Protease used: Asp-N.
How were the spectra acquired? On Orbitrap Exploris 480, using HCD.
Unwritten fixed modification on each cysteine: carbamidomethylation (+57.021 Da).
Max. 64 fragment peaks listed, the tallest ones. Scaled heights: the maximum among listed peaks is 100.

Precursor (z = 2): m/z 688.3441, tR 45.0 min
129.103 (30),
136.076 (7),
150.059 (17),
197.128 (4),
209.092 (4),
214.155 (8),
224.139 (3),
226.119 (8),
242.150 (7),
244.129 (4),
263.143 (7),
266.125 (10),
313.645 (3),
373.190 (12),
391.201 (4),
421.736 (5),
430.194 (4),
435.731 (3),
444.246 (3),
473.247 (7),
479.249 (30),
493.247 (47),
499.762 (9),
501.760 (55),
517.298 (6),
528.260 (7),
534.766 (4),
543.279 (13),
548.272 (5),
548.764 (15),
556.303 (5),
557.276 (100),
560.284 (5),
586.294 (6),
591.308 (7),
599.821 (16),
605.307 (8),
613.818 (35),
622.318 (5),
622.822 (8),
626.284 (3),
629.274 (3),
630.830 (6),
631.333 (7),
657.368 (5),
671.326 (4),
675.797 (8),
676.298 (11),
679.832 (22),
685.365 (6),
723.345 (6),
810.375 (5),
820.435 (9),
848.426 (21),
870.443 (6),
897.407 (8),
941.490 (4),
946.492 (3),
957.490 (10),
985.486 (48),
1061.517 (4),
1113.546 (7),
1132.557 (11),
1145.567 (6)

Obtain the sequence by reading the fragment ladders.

The 2+ precursor at m/z 688.3441 corresponds to a neutral mass of 1374.674 Da.

y ions, from the C-terminus, starting at water plus a proton (19.018):
y1 150.059: +131.041 = M
y2 263.143: +113.084 = L/I
y3 391.201: +128.058 = Q
y4 528.260: +137.059 = H
y(n) 946.492: +418.232 = a stretch of undetermined residues
y(n) 1061.517: +115.025 = D
y(n) 1132.557: +71.040 = A
Gap between the last y ion and the whole peptide (MH+): 243.12 = a gap that could be D + K, or R + S

The b ladder begins at 1.007 (a proton) and is read from the N-terminus:
b2 244.129: +243.122 = a gap that could be D + K, or R + S
b(n) 430.194: +186.065 = a gap that could be W, or A + D, or E + G
b(n) 586.294: +156.100 = R
b(n) 685.365: +99.071 = V
b(n) 848.426: +163.061 = Y
b(n) 985.486: +137.060 = H
b(n) 1113.546: +128.060 = Q
Step from the final b ion to the whole peptide (MH+ - H2O): 244.12 = a gap that could be F + P, or L/I + M

Partial sequence: <243.122>ADRVYHQLM. Mass does not tell L from I, so L stands for either.

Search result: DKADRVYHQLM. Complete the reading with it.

DK weighs 243.122, for the gap of 243.122.
Total: 1374.671 Da calculated, 1374.674 Da from the precursor.

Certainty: secure, 99%
Fragment matches:
- 150.059: y1 +M
- 263.143: y2 +L
- 391.201: y3 +Q
- 528.260: y4 +H
- 946.492: y7 +RVY
- 1061.517: y8 +D
- 1132.557: y9 +A
- 630.830: y10^2+ +K
- 244.129: b2 +DK
- 430.194: b4 +AD
- 586.294: b5 +R
- 685.365: b6 +V
- 848.426: b7 +Y
- 985.486: b8 +H
- 493.247: b8^2+
- 1113.546: b9 +Q
- 557.276: b9^2+
- 613.818: b10^2+ +L
- 373.190: y3-H2O
- 622.318: y10-NH3^2+
- 226.119: b2-H2O
- 548.272: b9-H2O^2+
- 548.764: b9-NH3^2+
- 605.307: b10-NH3^2+
- 657.368: a6
- 820.435: a7
- 957.490: a8
- 679.832: p-NH3^2+
- 214.155: int QL-CO
- 242.150: int QL
- 266.125: int HQ
- 556.303: int RVYH
- 136.076: imm(Y)
- 631.333: y10^2+ isotope